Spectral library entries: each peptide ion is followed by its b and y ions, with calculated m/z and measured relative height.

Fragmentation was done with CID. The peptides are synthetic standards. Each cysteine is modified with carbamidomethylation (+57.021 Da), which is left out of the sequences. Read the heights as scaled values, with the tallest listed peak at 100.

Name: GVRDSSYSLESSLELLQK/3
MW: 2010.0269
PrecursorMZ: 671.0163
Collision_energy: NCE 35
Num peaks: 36
258.132 8 b(5) 2+
275.171 12 y(2)
313.198 2 b(3)
372.237 2 y(6) 2+
388.255 20 y(3)
426.696 2 b(8) 2+
428.225 1 b(4)
459.269 4 y(8) 2+
483.238 14 b(9) 2+
501.340 39 y(4)
515.257 3 b(5)
523.790 7 y(9) 2+
547.759 25 b(10) 2+
580.332 7 y(10) 2+
591.275 24 b(11) 2+
602.289 7 b(6)
623.848 5 y(11) 2+
630.382 52 y(5)
634.791 29 b(12) 2+
691.333 22 b(13) 2+
705.380 8 y(12) 2+
743.466 40 y(6)
748.896 2 y(13) 2+
755.855 56 b(14) 2+
765.353 8 b(7)
792.412 2 y(14) 2+
812.397 47 b(15) 2+
830.498 24 y(7)
852.385 13 b(8)
868.939 65 b(16) 2+
917.530 35 y(8)
927.976 1 y(16) 2+
932.968 100 b(17) 2+
965.469 10 b(9)
1046.573 11 y(9)
1094.511 6 b(10)

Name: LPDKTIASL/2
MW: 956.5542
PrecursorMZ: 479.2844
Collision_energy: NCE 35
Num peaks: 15
211.144 3 b(2)
219.134 11 y(2)
290.171 2 y(3)
326.171 1 b(3)
370.221 1 b(7) 2+
413.737 14 b(8) 2+
422.742 100 y(8) 2+
454.266 1 b(4)
555.314 1 b(5)
632.398 2 y(6)
668.398 6 b(6)
739.435 17 b(7)
747.425 14 y(7)
826.467 9 b(8)
844.477 14 y(8)

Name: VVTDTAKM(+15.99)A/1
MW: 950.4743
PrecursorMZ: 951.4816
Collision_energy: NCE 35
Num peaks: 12
300.192 4 b(3)
365.185 19 y(3)
415.219 5 b(4)
436.222 14 y(4)
516.266 15 b(5)
537.270 29 y(5)
587.304 93 b(6)
652.297 15 y(6)
715.398 60 b(7)
753.345 38 y(7)
852.413 2 y(8)
862.434 100 b(8)

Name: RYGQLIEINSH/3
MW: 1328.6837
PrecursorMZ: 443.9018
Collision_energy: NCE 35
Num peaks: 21
156.077 4 y(1)
189.100 1 b(3) 2+
235.622 3 y(4) 2+
243.109 4 y(2)
253.130 2 b(4) 2+
300.143 9 y(5) 2+
309.672 16 b(5) 2+
357.152 30 y(3)
366.214 100 b(6) 2+
413.227 5 y(7) 2+
430.735 42 b(7) 2+
470.236 29 y(4)
487.277 11 b(8) 2+
505.252 12 b(4)
505.767 3 y(9) 2+
544.298 12 b(9) 2+
599.278 97 y(5)
618.336 50 b(5)
712.362 8 y(6)
731.420 11 b(6)
860.462 3 b(7)

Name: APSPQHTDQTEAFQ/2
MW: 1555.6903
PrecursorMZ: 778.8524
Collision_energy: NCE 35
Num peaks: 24
294.145 4 y(2)
365.182 2 y(3)
481.241 2 b(5)
494.225 2 y(4)
532.244 2 b(10) 2+
595.272 2 y(5)
596.765 18 b(11) 2+
618.299 9 b(6)
632.284 33 b(12) 2+
651.291 5 y(11) 2+
694.807 1 y(12) 2+
705.818 100 b(13) 2+
719.347 4 b(7)
723.331 2 y(6)
743.334 4 y(13) 2+
834.374 6 b(8)
939.405 2 y(8)
962.433 8 b(9)
1063.480 7 b(10)
1076.464 2 y(9)
1192.523 19 b(11)
1263.560 20 b(12)
1301.576 2 y(11)
1410.628 3 b(13)

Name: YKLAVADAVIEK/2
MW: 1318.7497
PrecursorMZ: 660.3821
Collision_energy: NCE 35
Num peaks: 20
276.155 3 y(2)
292.166 27 b(2)
389.239 4 y(3)
405.250 18 b(3)
476.287 16 b(4)
488.308 2 y(4)
559.345 13 y(5)
575.355 26 b(5)
578.850 15 y(11) 2+
646.392 9 b(6)
674.372 12 y(6)
745.409 54 y(7)
761.419 9 b(7)
832.456 2 b(8)
844.477 40 y(8)
915.515 58 y(9)
931.525 7 b(9)
1028.599 100 y(10)
1044.609 4 b(10)
1173.651 5 b(11)

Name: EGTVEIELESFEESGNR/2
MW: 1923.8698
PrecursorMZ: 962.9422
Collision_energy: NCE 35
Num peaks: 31
346.183 9 y(3)
387.187 2 b(4)
433.215 27 y(4)
516.230 9 b(5)
527.725 3 y(9) 2+
562.258 30 y(5)
584.267 4 y(10) 2+
629.314 9 b(6)
691.301 43 y(6)
705.331 1 y(12) 2+
758.357 15 b(7)
769.852 4 y(13) 2+
838.369 35 y(7)
869.910 5 y(15) 2+
871.441 18 b(8)
898.421 7 y(16) 2+
925.401 100 y(8)
1000.483 22 b(9)
1054.444 69 y(9)
1087.515 17 b(10)
1167.528 45 y(10)
1234.584 4 b(11)
1296.570 51 y(11)
1363.626 12 b(12)
1409.654 25 y(12)
1492.669 14 b(13)
1538.697 14 y(13)
1579.701 7 b(14)
1636.722 1 b(15)
1637.765 2 y(14)
1750.765 4 b(16)

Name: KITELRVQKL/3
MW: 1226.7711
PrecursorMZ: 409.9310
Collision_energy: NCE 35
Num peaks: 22
130.602 1 y(2) 2+
132.102 6 y(1)
242.186 2 b(2)
260.197 4 y(2)
322.216 3 y(5) 2+
371.235 4 b(6) 2+
378.758 77 y(6) 2+
388.255 8 y(3)
420.769 2 b(7) 2+
443.279 3 y(7) 2+
472.277 15 b(4)
484.798 8 b(8) 2+
487.324 3 y(4)
493.803 100 y(8) 2+
548.846 58 b(9) 2+
550.345 96 y(9) 2+
585.361 2 b(5)
643.425 2 y(5)
756.509 1 y(6)
840.530 3 b(7)
885.552 1 y(7)
968.589 1 b(8)

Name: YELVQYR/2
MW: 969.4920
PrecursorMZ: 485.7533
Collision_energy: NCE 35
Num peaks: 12
175.119 1 y(1)
293.113 57 b(2)
338.182 7 y(2)
339.700 2 y(5) 2+
406.197 20 b(3)
466.241 25 y(3)
505.266 9 b(4)
565.309 30 y(4)
633.324 4 b(5)
678.393 100 y(5)
796.388 2 b(6)
807.436 4 y(6)

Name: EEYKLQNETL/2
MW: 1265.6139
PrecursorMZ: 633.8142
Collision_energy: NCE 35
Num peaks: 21
233.150 12 y(2)
259.092 6 b(2)
332.171 1 b(5) 2+
362.192 2 y(3)
422.156 2 b(3)
453.222 3 b(7) 2+
476.235 22 y(4)
504.772 6 y(8) 2+
517.743 5 b(8) 2+
550.251 21 b(4)
568.267 34 b(9) 2+
569.293 100 y(9) 2+
604.294 14 y(5)
663.335 3 b(5)
717.378 11 y(6)
791.393 15 b(6)
845.473 6 y(7)
905.436 2 b(7)
1008.536 7 y(8)
1034.479 10 b(8)
1135.527 2 b(9)